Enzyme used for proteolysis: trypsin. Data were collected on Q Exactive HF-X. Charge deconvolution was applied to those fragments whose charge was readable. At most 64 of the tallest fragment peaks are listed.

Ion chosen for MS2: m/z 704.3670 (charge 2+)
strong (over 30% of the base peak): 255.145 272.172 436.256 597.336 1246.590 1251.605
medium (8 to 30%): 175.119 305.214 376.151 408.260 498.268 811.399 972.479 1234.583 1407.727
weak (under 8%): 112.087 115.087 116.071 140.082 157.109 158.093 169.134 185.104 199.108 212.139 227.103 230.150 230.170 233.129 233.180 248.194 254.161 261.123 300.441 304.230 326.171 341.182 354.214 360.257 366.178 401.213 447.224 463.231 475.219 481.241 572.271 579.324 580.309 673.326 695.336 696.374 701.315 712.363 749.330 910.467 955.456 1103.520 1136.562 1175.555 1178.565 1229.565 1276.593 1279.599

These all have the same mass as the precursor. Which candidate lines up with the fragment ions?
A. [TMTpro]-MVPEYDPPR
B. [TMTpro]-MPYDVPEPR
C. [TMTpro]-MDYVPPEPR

Answer: B
Matched b and y ions stand at 5 for A, 12 for B and 8 for C.

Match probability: 99%
Peak annotations: 112.087 (imm R-NH3); 157.109 (y1-H2O); 158.093 (y1-NH3); 175.119 (y1); 199.108 (internal PE-CO); 227.103 (internal PE); 233.129 (internal PY-CO); 254.161 (y2-H2O); 255.145 (y2-NH3); 261.123 (internal PY); 272.172 (y2); 305.214 (intact tag); 326.171 (internal VPE); 376.151 (internal PYD); 401.213 (y3); 408.260 (a1); 436.256 (b1); 475.219 (internal PYDV); 481.241 (y4-NH3); 498.268 (y4); 572.271 (internal PYDVP); 579.324 (y5-H2O); 580.309 (y5-NH3); 597.336 (y5); 695.336 (y6-NH3); 696.374 (b3); 701.315 (internal PYDVPE); 712.363 (y6); 811.399 (b4); 910.467 (b5); 955.456 (y8-NH3); 972.479 (y8); 1136.562 (b7); 1407.727 (p)